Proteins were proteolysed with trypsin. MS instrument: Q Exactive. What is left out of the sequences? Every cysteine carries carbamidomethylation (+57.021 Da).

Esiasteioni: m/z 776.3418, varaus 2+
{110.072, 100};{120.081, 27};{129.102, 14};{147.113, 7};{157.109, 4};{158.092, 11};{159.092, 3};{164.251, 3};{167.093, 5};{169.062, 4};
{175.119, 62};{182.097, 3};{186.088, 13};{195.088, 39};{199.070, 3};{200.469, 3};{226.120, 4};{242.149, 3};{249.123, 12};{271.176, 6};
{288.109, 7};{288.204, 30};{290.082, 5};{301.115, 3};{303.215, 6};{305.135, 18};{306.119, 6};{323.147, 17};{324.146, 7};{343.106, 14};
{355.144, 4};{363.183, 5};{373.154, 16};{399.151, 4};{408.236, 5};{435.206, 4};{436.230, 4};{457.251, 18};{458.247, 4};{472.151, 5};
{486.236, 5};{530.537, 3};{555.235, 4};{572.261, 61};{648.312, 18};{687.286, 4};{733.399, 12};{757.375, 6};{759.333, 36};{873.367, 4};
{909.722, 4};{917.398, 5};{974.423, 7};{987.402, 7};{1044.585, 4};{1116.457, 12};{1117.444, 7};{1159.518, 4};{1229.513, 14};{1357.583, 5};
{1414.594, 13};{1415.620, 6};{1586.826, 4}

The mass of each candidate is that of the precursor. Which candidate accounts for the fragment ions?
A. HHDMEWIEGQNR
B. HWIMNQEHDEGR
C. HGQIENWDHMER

The answer is C, HGQIENWDHMER. The matched b and y ions number 2 for A, 3 for B and 12 for C.

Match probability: 99%
Fragment annotation: 110.072: imm(H), 157.109: y1-H2O, 158.092: y1-NH3, 159.092: imm(W), 167.093: a2, 175.119: y1, 186.088: int(GQ), 195.088: b2, 242.149: int(QI), 305.135: b3-H2O, 306.119: b3-NH3, 323.147: b3, 408.236: a4, 435.206: y3, 436.230: b4, 555.235: y4-NH3, 572.261: y4, 687.286: y5, 873.367: y6, 987.402: y7, 1116.457: y8, 1357.583: y10, 1414.594: y11